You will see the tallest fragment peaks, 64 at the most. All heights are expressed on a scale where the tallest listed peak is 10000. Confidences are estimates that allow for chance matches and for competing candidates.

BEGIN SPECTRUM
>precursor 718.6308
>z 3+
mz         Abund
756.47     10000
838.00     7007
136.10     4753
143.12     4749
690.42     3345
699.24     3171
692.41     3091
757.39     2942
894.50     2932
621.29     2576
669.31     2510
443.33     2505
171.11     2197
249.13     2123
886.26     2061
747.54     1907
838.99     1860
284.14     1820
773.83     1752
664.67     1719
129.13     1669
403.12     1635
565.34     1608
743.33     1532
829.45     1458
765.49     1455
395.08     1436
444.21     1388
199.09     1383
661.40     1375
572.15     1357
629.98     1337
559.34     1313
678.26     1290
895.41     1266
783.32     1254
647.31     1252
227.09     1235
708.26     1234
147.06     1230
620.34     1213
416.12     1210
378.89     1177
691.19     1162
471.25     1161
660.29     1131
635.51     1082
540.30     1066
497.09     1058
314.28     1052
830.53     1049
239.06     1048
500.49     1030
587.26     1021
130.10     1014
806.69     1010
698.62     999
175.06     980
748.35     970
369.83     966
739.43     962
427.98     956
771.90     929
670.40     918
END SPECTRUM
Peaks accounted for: {"y1-H2O": 129.13, "immonium Y": 136.10, "a2": 143.12, "y1": 147.06, "b2": 171.11, "b3": 284.14, "y6++": 378.89, "y4": 471.25, "y9++": 565.34, "y10++": 629.98, "b10++": 635.51, "y6-NH3": 739.43, "y6": 756.47, "y6 M+1": 757.39}
Peptide matches:
  GLLYDS[Phospho]S[Phospho]EEDEERPARK [60%]
  GLLY[Phospho]DSS[Phospho]EEDEERPARK [25%]
  GLLY[Phospho]DS[Phospho]SEEDEERPARK [10%]
Protein: DNA replication licensing factor MCM2 (Mcm2, P97310)
Location: 134-150
Species: Mus musculus

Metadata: The sample analysed here came from Mus musculus. Sample details: material: endothelial cells; extract: phosphopeptide enrichment, TiO2. Instrument: Orbitrap Fusion Lumos. Low-resolution MS/MS; allow 0.5 m/z on fragment masses.